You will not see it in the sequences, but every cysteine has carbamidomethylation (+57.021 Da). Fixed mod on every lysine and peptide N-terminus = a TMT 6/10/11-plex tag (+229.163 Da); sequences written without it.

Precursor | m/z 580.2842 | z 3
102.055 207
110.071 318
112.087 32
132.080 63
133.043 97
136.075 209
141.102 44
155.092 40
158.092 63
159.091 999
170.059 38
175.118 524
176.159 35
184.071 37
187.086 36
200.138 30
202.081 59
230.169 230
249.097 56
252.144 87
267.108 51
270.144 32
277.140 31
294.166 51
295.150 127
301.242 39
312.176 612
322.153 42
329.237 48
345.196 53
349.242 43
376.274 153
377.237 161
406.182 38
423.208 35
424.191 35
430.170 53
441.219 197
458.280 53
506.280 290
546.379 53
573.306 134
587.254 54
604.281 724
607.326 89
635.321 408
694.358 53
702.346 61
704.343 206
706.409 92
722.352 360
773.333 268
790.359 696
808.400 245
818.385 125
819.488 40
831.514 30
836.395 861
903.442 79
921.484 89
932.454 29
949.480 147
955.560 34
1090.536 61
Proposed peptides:
- FEESNIWYEHR 99%
Modified residues: only the fixed ones
Chemical formula: C77[13C]4H112N19[15N]O23
Calculated monoisotopic mass: 1737.8314 Da
Share of listed intensity explained: 86%
Bond coverage: 10 of 10
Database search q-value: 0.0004
Taxon: Nematostella vectensis
Precursor neutral mass: 1737.831 Da
Residues the ladder does not order: none
Annotation: 102.06 [immonium E], 110.07 [immonium H], 112.09 [immonium R-NH3], 136.08 [immonium Y], 158.09 [y1-NH3], 159.09 [immonium W], 175.12 [y1], 184.07 [SN-H2O internal], 202.08 [SN internal], 230.17 [whole tag], 249.10 [EH-H2O internal], 267.11 [EH internal], 294.17 [y2-H2O], 295.15 [y2-NH3], 312.18 [y2], 349.24 [a1], 377.24 [b1], 423.21 [y3-H2O], 424.19 [y3-NH3], 430.17 [YEH internal], 441.22 [y3], 506.28 [b2], 587.25 [y4-NH3], 604.28 [y4], 607.33 [a3], 635.32 [b3], 694.36 [a4], 704.34 [b4-H2O], 722.35 [b4], 773.33 [y5-NH3], 790.36 [y5], 808.40 [a5], 818.39 [b5-H2O], 836.40 [b5], 903.44 [y6], 921.48 [a6], 932.45 [b6-NH3], 949.48 [b6]

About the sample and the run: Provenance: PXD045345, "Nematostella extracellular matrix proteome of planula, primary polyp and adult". The sample derives from Nematostella vectensis. Sample details: material: decellularized mesoglea (extracellular matrix). The digestion used trypsin. The instrument used was Q Exactive.